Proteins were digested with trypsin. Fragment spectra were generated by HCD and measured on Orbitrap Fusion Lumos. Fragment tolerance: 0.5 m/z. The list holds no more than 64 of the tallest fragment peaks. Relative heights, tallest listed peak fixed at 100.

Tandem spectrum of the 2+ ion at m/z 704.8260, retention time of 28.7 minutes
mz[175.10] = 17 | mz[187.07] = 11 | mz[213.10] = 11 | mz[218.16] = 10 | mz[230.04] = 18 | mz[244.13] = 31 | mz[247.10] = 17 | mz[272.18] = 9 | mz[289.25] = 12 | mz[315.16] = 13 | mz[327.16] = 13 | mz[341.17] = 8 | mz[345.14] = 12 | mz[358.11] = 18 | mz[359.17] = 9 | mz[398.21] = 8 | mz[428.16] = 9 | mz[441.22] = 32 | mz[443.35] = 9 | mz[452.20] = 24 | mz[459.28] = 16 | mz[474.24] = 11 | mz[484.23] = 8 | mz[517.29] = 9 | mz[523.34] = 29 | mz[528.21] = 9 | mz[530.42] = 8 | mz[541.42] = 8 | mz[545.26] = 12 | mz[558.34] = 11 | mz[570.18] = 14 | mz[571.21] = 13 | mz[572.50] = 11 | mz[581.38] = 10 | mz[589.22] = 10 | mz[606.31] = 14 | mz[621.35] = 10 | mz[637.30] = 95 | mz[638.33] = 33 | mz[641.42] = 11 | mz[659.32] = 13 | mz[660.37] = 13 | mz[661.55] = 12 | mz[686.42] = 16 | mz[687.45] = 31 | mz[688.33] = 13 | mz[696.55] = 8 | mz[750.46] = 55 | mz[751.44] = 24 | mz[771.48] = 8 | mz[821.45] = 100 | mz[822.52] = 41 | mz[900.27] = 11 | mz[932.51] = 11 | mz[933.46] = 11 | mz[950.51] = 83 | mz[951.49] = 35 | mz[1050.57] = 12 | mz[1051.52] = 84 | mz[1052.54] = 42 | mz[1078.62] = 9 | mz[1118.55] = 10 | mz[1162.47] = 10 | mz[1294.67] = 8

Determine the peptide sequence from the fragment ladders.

From precursor m/z 704.8260 and charge 2+, the neutral mass comes to 1407.637 Da.

Series: y; read from: C-terminus; start: water plus a proton (19.018):
y1 175.10: +156.08 = R
y2 289.25: +114.15 = N
y3 452.20: +162.95 = Y
y4 523.34: +71.14 = A
y5 637.30: +113.96 = N
y6 750.46: +113.16 = L/I
y7 821.45: +70.99 = A
y8 950.51: +129.06 = E
y9 1051.52: +101.01 = T
y11 1294.67: +243.15 = a gap (could be D + K/Q, or E + N, or G + W, or R + S, in either order)
From the final y ion to the full peptide (MH+): 113.97 = tentatively N, or G + G

Start at 1.007 (a proton) and follow the b series from the N-terminus:
b2 230.04: +229.03 = a gap (could be D + N, or K/Q + T, in either order)
b3 358.11: +128.07 = K/Q
b4 459.28: +101.17 = T
b6 659.32: +200.04 = a gap (could be A + E, or L/I + S, or T + V, in either order)

The complement of y 1294.67 lies 115.06 from b 230.04: D

These steps get as far as [113.97 Da]D(K/Q)TEALNAYNR, leaving the gaps open. Each L may be isoleucine.

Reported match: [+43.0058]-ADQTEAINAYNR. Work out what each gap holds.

[+43.0058]-A weighs 114.043, for the gap of 113.97.
Whole peptide: calculated 1407.638 Da, measured 1407.637.

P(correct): 0.85
Ions assigned: 175.10 (y1), 230.04 (b2), 272.18 (y2-17), 289.25 (y2), 341.17 (b3-17), 358.11 (b3), 441.22 (b4-18), 452.20 (y3), 459.28 (b4), 523.34 (y4), 570.18 (b5-18), 637.30 (y5), 638.33 (y5 13C), 659.32 (b6), 696.55 (prec-17^2+), 750.46 (y6), 751.44 (y6 13C), 821.45 (y7), 822.52 (y7 13C), 932.51 (y8-18), 950.51 (y8), 951.49 (y8 13C), 1051.52 (y9), 1052.54 (y9 13C), 1294.67 (y11)